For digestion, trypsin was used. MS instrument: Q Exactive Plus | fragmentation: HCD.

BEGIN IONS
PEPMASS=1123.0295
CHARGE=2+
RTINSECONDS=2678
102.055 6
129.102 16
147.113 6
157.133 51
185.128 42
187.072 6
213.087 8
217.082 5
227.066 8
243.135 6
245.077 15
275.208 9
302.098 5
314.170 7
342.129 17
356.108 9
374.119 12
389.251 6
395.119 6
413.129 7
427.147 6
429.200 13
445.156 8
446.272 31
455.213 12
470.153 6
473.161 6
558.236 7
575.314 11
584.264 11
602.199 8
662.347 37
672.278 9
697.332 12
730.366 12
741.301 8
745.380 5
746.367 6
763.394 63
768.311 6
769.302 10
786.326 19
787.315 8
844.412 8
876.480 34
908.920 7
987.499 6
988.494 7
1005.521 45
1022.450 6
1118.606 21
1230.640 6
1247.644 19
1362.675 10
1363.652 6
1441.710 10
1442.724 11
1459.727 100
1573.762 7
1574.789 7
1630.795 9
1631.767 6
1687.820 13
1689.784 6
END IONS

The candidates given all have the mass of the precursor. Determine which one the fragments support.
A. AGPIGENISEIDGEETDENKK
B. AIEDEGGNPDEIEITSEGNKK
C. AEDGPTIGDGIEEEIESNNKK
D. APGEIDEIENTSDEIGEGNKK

Option B. Matches among the b and y ions: 3 for A, 24 for B, 3 for C and 5 for D.

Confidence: near certain
Annotated peaks: y1 (147.113); y2 (275.208); y3 (389.251); y4 (446.272); y5 (575.314); y6 (662.347); y7 (763.394); y8 (876.480); y9 (1005.521); y10 (1118.606); y11 (1247.644); y12 (1362.675); y13 (1459.727); y13^2+ (730.366); y14 (1573.762); y15 (1630.795); y16 (1687.820); y16^2+ (844.412); b2 (185.128); b3 (314.170); b4 (429.200); b5 (558.236); b7 (672.278); b8 (786.326); y1-H2O (129.102); y7-H2O (745.380); y7-NH3 (746.367); y9-NH3 (988.494); y13-H2O (1441.710); y19-NH3^2+ (1022.450); b8-H2O (768.311); b8-NH3 (769.302); a2 (157.133); int(EG) (187.072); int(PD) (213.087); int(SE) (217.082); int(ED-H2O) (227.066); int(IE) (243.135); int(ED) (245.077); int(DEG) (302.098); int(PDE) (342.129); int(EDE-H2O) (356.108); int(EDE) (374.119); int(PDEI) (455.213); E immonium (102.055); y13-H2O iso1 (1442.724)